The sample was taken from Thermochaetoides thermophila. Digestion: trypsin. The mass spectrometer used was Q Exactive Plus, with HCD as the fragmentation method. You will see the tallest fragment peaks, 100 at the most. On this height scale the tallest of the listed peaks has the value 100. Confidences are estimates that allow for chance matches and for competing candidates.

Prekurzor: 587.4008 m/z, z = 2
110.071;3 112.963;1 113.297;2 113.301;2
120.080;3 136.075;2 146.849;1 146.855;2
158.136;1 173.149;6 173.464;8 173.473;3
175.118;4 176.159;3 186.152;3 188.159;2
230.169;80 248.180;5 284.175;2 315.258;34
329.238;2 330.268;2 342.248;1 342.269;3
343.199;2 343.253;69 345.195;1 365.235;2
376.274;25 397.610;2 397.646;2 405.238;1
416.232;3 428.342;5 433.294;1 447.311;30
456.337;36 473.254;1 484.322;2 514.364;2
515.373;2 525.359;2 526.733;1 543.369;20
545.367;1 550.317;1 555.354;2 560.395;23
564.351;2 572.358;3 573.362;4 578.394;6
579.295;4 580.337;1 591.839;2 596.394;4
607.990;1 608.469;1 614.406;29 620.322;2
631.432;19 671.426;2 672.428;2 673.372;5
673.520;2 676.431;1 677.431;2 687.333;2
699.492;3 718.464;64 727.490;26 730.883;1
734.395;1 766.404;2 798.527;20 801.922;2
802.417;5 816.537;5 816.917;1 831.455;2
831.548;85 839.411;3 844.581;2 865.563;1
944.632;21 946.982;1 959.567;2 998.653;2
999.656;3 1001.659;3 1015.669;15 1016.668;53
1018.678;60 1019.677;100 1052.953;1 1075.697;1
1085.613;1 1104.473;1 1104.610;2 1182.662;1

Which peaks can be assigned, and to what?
[(230.169, "cleaved tag"), (315.258, "a(1)"), (343.199, "int. SALA"), (343.253, "b(1)"), (376.274, "y(1)"), (428.342, "a(2)"), (447.311, "y(2)"), (456.337, "b(2)"), (515.373, "a(3)"), (525.359, "b(3)-H2O"), (543.369, "b(3)"), (560.395, "y(3)"), (578.394, "prec-H2O++"), (596.394, "b(4)-H2O"), (614.406, "b(4)"), (631.432, "y(4)"), (699.492, "a(5)"), (718.464, "y(5)"), (727.490, "b(5)"), (798.527, "b(6)"), (831.548, "y(6)")]

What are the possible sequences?
[+229.1629]-IISALAK[+229.1629]
Reliability: firm

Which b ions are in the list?
b1, b2, b3, b4, b5 and b6.

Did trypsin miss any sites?
Zero missed sites.

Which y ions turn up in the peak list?
y1, y2, y3, y4, y5 and y6.

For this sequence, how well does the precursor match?
From the calculated m/z, 587.4022, an error of -2.4 ppm follows.